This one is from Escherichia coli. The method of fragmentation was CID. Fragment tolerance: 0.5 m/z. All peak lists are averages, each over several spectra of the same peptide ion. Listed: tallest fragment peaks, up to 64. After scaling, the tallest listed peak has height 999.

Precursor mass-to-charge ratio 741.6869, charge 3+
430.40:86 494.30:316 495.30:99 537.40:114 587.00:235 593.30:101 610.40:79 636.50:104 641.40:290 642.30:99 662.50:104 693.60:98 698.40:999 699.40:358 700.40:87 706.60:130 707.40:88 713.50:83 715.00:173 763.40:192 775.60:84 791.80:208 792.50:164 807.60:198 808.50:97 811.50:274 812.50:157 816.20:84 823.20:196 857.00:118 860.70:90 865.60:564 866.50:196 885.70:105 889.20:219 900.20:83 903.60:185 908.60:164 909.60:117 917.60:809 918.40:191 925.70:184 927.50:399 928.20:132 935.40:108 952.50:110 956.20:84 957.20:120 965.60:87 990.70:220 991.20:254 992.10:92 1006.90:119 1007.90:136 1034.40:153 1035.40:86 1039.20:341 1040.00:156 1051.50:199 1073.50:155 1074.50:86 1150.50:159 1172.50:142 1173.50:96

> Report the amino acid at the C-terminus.
Lysine, written K.

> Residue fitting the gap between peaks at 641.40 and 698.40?
The gap comes to 57.00. The residue that fits is glycine (G), residue mass 57.02.

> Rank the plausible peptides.
* GANFGYDNLVVDM[+15.9949]LGFSIM[+15.9949]K - 0.99

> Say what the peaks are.
494.30	y4
641.40	y5
698.40	y6
811.50	y7
1073.50	y9
537.40	y9^2
587.00	y10^2
636.50	y11^2
807.60	y14^2
889.20	y15^2
917.60	y16^2
991.20	y17^2
610.40	b6
952.50	b9
1051.50	b10
1150.50	b11
763.40	b14^2
865.60	b16^2
965.60	b18^2
1039.20	b19^2
593.30	b6-17
935.40	b9-17
495.30	y4 M+1
642.30	y5 M+1
699.40	y6 M+1
812.50	y7 M+1
1074.50	y9 M+1

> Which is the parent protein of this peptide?
2-dehydro-3-deoxyphosphooctonate aldolase (kdsA, P0A715), residues 169 to 188.

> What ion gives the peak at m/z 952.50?
m/z 952.50 corresponds to b9, i.e. the first 9 residues (GANFGYDNL), charge 1+.

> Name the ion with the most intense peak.
m/z 698.40 is due to y6, that is, the last 6 residues (GFSIMK), charge 1+.

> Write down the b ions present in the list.
b6, b9, b10, b11, b14, b16, b18 and b19.